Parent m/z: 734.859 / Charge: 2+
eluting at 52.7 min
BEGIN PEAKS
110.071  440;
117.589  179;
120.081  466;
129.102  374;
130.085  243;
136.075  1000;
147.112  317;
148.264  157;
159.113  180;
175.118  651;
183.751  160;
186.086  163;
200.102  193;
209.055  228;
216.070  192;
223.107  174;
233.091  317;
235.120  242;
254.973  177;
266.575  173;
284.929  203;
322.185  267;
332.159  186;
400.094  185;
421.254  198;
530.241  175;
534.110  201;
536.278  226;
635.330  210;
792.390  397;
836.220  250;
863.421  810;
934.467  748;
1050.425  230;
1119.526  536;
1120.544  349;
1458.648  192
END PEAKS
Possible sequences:
#1 YSVGQAAQQDVFR | 99%
Modified residues: none; Calculated monoisotopic mass: 1467.7106 Da; Matched intensity: 56%; Neutral mass: 1467.703 Da
Peak labels: immonium Y = 136.075; y7 = 863.421; y8 = 934.467; y1 = 175.118; y10 = 1119.526; immonium F = 120.081; y6 = 792.390; b2-H2O = 233.091; y2 = 322.185; y4 = 536.278; y3 = 421.254; int(QA) = 200.102; b3-H2O = 332.159; a2 = 223.107; int(GQ) = 186.086

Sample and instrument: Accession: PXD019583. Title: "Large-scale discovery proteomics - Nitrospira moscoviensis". Sample: Nitrospira moscoviensis. The digestion used trypsin. Mass spectrometer used: Q Exactive.